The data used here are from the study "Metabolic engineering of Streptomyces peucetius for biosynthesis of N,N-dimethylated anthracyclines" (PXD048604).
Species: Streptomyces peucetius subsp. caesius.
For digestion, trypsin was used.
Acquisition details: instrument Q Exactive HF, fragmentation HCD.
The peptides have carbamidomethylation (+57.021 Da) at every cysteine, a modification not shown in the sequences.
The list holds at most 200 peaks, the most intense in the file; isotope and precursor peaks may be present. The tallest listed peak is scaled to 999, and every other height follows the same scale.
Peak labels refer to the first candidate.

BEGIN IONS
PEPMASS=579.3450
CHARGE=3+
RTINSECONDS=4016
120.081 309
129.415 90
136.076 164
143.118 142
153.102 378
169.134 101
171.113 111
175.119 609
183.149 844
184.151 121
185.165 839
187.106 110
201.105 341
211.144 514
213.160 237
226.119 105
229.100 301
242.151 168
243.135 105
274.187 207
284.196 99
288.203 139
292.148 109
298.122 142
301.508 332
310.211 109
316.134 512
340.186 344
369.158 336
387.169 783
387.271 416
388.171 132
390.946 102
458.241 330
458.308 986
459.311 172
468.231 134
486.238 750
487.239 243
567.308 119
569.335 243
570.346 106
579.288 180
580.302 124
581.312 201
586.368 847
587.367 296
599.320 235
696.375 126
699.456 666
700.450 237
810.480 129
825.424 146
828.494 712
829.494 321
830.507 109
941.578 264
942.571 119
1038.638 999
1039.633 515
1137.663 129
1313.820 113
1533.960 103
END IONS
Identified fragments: 175.119 (y1 +R), 274.187 (y2 +V), 387.271 (y3 +L), 458.308 (y4 +A), 586.368 (y5 +Q), 699.456 (y6 +L), 828.494 (y7 +E), 941.578 (y8 +L), 1038.638 (y9 +P), 213.160 (b2 +VL), 310.211 (b3 +P), 599.320 (b6 +MSA), 569.335 (y5-NH3), 810.480 (y7-H2O), 581.312 (b6-H2O), 185.165 (a2), 143.118 (internal-AV-CO), 171.113 (internal-AV), 183.149 (internal-LP-CO), 201.105 (internal-PM-CO), 211.144 (internal-LP), 229.100 (internal-PM), 242.151 (internal-LQ), 243.135 (internal-LE), 284.196 (internal-ALV), 298.122 (internal-PMS-H2O), 316.134 (internal-PMS), 340.186 (internal-PLE), 387.169 (internal-PMSA), 486.238 (internal-PMSAV), 184.151 (internal-LP-CO iso1), 388.171 (internal-PMSA iso1), 459.311 (y4 iso1), 487.239 (internal-PMSAV iso1), 587.367 (y5 iso1), 829.494 (y7 iso1), 1039.633 (y9 iso1)
Sequence: VLPMSAVPLELQALVR (very high)
Formula: C79H138N20O21S; Calculated monoisotopic mass: 1735.0066 Da; Mass error: +3.8 ppm; Backbone bonds with an ion: 12 of 15; Protein match: Putative gluconeogenesis factor (yvcK, A0ABY6I6M7); Organism: Streptomyces peucetius; Neutral mass: 1735.013 Da